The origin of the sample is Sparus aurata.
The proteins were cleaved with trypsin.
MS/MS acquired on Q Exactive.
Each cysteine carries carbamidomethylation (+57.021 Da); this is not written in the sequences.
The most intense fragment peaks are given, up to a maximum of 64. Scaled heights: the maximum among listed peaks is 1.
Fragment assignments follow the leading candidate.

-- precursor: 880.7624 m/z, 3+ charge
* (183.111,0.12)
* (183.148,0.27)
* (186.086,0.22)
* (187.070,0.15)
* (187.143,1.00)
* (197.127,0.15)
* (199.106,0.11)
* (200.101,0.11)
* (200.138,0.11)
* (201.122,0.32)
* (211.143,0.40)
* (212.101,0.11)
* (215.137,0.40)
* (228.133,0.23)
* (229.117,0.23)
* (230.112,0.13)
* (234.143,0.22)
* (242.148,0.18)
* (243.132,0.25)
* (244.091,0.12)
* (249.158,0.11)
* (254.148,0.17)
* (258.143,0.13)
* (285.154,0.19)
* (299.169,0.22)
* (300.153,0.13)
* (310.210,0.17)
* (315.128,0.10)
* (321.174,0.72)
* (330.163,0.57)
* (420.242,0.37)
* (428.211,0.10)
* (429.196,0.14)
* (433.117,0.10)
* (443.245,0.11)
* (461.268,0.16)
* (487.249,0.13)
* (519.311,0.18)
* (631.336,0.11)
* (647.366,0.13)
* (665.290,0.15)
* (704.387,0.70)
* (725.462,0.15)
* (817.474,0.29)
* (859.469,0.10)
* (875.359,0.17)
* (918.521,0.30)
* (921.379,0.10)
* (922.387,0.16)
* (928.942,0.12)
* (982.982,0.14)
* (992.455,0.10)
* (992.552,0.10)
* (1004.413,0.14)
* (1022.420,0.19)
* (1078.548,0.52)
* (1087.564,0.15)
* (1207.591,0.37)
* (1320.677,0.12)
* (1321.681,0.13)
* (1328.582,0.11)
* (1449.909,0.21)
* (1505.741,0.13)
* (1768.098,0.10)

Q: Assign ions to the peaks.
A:
| m/z | ion |
|---|---|
| 234.143 | y2 +SK |
| 321.174 | y3 +S |
| 420.242 | y4 +V |
| 519.311 | y5 +V |
| 647.366 | y6 +Q |
| 704.387 | y7 +G |
| 817.474 | y8 +L |
| 918.521 | y9 +T |
| 1078.548 | y10 +C |
| 1207.591 | y11 +E |
| 1320.677 | y12 +L |
| 1505.741 | y14 +GQ |
| 215.137 | b2 +TI |
| 330.163 | b3 +D |
| 443.245 | b4 +L |
| 875.359 | b8 |
| 1022.420 | b9 +F |
| 197.127 | b2-H2O |
| 1004.413 | b9-H2O |
| 187.143 | a2 |
| 183.111 | internal-LS-H2O |
| 186.086 | internal-GQ |
| 200.138 | internal-QV-CO |
| 201.122 | internal-LS |
| 228.133 | internal-QV |
| 229.117 | internal-ID |
| 242.148 | internal-QL |
| 243.132 | internal-LE |
| 285.154 | internal-GQV |
| 299.169 | internal-LGQ |
| 428.211 | internal-GQLE |
| 433.117 | internal-SDDD |
| 1321.681 | y12 M+1 |

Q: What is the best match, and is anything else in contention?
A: TIDLSDDDFLGQLECTLGQVVSSK
ID confidence: near certain
Alternatives: n/a

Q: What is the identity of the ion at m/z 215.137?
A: Assignment for m/z 215.137: b2, i.e. the first 2 residues (TI), charge 1+.